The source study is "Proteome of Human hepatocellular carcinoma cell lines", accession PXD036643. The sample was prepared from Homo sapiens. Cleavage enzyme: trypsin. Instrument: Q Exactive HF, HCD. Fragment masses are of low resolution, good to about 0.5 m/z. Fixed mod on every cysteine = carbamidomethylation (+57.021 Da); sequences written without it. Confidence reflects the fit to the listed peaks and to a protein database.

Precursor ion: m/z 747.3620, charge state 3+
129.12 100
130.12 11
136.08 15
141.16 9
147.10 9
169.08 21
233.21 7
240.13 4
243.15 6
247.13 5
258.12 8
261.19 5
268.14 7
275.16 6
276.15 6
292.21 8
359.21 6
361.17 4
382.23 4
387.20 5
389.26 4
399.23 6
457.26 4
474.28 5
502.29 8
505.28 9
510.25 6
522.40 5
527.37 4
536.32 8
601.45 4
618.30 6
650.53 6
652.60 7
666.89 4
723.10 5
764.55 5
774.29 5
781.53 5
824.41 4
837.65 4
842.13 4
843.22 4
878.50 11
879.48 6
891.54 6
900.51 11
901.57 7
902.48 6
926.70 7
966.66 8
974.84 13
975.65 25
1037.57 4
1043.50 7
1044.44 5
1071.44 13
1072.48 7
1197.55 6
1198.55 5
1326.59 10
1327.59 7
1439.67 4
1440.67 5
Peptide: not identified